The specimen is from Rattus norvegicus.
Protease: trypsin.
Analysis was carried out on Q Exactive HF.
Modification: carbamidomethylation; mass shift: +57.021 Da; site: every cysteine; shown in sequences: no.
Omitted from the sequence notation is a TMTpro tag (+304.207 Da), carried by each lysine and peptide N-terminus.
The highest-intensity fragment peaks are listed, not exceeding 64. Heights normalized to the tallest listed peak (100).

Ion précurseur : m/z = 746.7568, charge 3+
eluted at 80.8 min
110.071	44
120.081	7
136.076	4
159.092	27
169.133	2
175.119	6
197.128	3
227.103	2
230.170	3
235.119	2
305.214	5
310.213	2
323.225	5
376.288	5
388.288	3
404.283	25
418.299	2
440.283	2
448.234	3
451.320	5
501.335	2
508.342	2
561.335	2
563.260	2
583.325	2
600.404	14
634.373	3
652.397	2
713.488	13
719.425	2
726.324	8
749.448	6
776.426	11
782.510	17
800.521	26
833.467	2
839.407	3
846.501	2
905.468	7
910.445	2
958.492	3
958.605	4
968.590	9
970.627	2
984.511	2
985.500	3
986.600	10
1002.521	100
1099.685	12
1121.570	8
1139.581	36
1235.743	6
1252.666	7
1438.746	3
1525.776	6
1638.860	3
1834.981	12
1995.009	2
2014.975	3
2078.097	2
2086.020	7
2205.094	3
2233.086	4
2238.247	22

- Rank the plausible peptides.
  VPVLSWIHPESQATITR [0.99]

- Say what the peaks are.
  110.07 → H immonium
159.09 → W immonium
169.13 → int(PV-CO)
175.12 → y_1
197.13 → int(PV)
227.10 → int(PE)
235.12 → int(HP)
305.21 → cleaved tag
310.21 → int(PVL)
376.29 → a_1
404.28 → b_1
501.34 → b_2
561.34 → y_5
583.33 → int(PVLSW)
600.40 → b_3
713.49 → b_4
776.43 → y_7
782.51 → b_5-H2O
800.52 → b_5
905.47 → y_8
958.61 → a_6
968.59 → b_6-H2O
984.51 → y_9-H2O
985.50 → y_9-NH3
986.60 → b_6
1002.52 → y_9
1099.69 → b_7
1121.57 → y_10-H2O
1139.58 → y_10
1252.67 → y_11
1438.75 → y_12
1525.78 → y_13
1638.86 → y_14
1834.98 → y_16
2238.25 → parent

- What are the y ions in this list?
  y1, y5, y7, y8, y9, y10, y11, y12, y13, y14 and y16.

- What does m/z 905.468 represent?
  Peak m/z 905.468 -> y_8: the last 8 residues (ESQATITR), charge 1+.